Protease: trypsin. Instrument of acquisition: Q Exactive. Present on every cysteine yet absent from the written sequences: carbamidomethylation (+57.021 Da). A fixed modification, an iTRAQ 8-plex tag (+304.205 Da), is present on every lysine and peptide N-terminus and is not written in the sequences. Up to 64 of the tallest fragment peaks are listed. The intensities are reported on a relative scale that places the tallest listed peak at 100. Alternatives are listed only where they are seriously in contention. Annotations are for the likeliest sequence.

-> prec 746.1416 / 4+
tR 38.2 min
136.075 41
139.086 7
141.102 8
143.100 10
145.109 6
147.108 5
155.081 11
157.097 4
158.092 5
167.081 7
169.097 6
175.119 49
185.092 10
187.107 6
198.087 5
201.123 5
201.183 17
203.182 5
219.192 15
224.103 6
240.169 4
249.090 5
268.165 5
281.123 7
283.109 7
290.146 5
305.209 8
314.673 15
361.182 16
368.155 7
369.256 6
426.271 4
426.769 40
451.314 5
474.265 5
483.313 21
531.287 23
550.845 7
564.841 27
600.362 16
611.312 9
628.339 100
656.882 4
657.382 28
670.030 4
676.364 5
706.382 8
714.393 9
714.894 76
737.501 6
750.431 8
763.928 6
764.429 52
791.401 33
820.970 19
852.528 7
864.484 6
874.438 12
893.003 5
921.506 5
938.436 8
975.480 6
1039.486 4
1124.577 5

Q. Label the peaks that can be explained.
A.
ion	m/z
y1+ +R	175.12
y2+ +D	290.15
y3+ +A	361.18
y4+ +I	474.27
y5+ +G	531.29
y6+ +P	628.34
y6++	314.67
y7+ +Y	791.40
y8+ +M[Oxidation]	938.44
y9+ +T	1039.49
b1+ +K	737.50
b1++	369.26
b2+ +D	852.53
b2++	426.77
b3++ +L	483.31
b4++ +Y	564.84
b5++ +A	600.36
b6++ +N	657.38
b7++ +N[Deamidated]	714.89
b8++ +V	764.43
b9++ +L	820.97
b10++ +S	864.48
b11++ +G	893.00
b12++ +G	921.51
y1-NH3+	158.09
y6-NH3+	611.31
y8-CH4SO+	874.44
y9-CH4SO+	975.48
b7-NH3++	706.38
int(PG)	155.08
int(LS)	201.12
int(TM[Oxidation])	249.09
int(PGI)	268.17
Y immonium	136.08
cleaved tag	305.21

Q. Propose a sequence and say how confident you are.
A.
  KDLYANN[Deamidated]VLSGGTTM[Oxidation]YPGIADR (high)